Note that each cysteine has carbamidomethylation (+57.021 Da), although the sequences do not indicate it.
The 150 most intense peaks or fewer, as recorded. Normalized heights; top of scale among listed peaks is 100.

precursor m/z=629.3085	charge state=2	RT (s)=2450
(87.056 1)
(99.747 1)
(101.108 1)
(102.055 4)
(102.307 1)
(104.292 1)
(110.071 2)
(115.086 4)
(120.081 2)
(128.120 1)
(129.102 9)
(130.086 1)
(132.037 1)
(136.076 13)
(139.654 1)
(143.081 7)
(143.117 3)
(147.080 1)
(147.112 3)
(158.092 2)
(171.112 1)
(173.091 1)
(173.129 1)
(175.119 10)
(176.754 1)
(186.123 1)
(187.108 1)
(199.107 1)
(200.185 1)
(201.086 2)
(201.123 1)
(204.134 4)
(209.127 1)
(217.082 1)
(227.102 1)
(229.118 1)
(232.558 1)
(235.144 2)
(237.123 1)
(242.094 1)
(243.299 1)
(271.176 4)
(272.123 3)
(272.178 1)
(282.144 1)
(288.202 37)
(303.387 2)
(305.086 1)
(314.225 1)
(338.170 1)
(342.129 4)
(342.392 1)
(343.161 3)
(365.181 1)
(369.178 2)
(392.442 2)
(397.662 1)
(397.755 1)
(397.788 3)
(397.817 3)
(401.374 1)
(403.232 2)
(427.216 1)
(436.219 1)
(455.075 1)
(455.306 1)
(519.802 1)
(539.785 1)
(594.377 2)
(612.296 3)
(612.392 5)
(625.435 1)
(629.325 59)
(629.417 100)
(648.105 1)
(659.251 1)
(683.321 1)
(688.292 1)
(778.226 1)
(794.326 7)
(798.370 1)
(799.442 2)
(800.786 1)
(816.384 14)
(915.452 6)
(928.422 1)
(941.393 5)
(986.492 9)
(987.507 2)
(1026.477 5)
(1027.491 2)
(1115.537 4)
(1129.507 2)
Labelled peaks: y1 +K = 147.112 | y2 +G = 204.134 | y6++ = 365.181 | y7 +S = 816.384 | y8 +V = 915.452 | y9 +A = 986.492 | y10 +E = 1115.537 | b2 +AA = 143.081 | b3 +E = 272.123 | b4 +A = 343.161 | b8 = 794.326 | b9 +F = 941.393 | y1-H2O = 129.102 | y1-NH3 = 130.086 | y2-H2O = 186.123 | y2-NH3 = 187.108 | y7-H2O = 798.370 | a2 = 115.086 | imm K = 101.108 | imm E = 102.055 | imm F = 120.081
Rank 1: AAEAVSQDFIGK with a sodium ion in place of a proton (+21.982 Da); the site is not settled (90%)
Source protein: Receptor expression-enhancing protein (A0A3Q0KJR0)
Observed mass: 1256.602 Da

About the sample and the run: Organism(s): Schistosoma mansoni. Sample details: material: esophageal fragment of adult worm; time: adult, 45 days after mouse infection. Peptides were generated by digestion with trypsin. The experiment used Q Exactive HF as its mass spectrometer.